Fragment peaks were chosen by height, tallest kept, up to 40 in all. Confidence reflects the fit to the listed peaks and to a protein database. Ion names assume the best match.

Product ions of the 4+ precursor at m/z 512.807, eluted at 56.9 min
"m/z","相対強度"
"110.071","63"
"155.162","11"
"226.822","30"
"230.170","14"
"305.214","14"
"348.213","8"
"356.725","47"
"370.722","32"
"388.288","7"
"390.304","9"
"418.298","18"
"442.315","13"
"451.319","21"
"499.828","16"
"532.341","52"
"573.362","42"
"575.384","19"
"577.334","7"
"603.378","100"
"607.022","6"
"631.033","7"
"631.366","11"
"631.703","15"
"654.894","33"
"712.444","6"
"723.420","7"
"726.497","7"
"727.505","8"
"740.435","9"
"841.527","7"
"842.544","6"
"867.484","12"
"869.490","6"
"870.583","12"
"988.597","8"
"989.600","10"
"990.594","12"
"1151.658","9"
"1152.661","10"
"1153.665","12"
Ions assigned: 451.319 -> y1 +K[+304.2071]; 442.315 -> y2++ +K[+304.2071]; 499.828 -> y3++ +D; 573.362 -> y4++ +F; 654.894 -> y5++ +Y; 723.420 -> y6++ +H; 418.298 -> b1 +[+304.2071]-I; 532.341 -> b2 +N; 603.378 -> b3 +A; 740.435 -> b4 +H; 370.722 -> b4++; 390.304 -> a1; 575.384 -> a3; 712.444 -> a4; 110.071 -> imm H; 305.214 -> whole tag
Peptide: [+304.2071]-INAHYFDK[+304.2071]K[+304.2071] (0.99)
Mods: a TMTpro tag on the N-terminus, a TMTpro tag on K8 and a TMTpro tag on K9
Intensity explained: 62%
Bonds covered: 8 of 8
Order not shown by the fragments: none

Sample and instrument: Cleavage enzyme: trypsin. Instrument: Orbitrap Fusion Lumos.